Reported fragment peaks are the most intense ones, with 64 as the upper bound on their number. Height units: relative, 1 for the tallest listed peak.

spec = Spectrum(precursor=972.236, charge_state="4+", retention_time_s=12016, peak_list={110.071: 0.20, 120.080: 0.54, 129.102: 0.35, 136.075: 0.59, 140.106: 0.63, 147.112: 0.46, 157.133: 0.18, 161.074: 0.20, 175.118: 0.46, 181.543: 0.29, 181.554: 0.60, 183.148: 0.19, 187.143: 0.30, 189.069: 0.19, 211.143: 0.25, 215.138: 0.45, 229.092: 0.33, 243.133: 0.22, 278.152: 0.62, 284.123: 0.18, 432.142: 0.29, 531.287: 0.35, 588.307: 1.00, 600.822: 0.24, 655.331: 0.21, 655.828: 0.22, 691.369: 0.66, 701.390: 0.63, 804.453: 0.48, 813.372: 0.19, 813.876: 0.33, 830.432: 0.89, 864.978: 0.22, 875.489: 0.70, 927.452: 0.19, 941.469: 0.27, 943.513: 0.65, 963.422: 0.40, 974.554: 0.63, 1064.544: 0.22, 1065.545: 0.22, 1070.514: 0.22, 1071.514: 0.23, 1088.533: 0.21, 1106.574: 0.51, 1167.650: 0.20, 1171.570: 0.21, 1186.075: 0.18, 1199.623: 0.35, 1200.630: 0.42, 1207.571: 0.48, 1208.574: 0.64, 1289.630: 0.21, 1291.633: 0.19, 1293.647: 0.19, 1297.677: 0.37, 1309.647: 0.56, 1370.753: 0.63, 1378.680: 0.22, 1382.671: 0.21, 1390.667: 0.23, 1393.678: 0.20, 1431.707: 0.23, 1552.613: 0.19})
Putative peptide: C[Carbamidomethyl]SSILLHGK[Propionyl]EQPLDEELKDAFQNAYLELGGLGER, 0.35 or FHLTPLSYETLEFASGFASEQC[Carbamidomethyl]PEGIVAISTNTLR, 0.10
The evidence is split between these peptides.
Measured neutral mass: 3884.915 Da
Ions assigned for the first candidate:
y1 +R 175.118
y5 531.287
y6 +G 588.307
y7 +L 701.390
y8 +E 830.432
y9 +L 943.513
y10 +Y 1106.574
y28+++ 1071.514
b11 1309.647
b11++ 655.331
b24++ 1390.667
b24+++ 927.452
b11-H2O 1291.633
b22-NH3++ 1289.630
H immonium 110.071
F immonium 120.080
Y immonium 136.075
b11++ 13C 655.828

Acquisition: Species in the dataset: Escherichia coli and Homo sapiens. Conditions of this sample: strain: A549; material: cells; treatment: 4% formaldehyde fixation; dose: 1 mM labeling reagent; time: 30 min labeling; medium: Ham's F-12K with 10% FBS. Proteolysis: trypsin. The fragmentation method was HCD, and the measurements were made on Orbitrap Eclipse.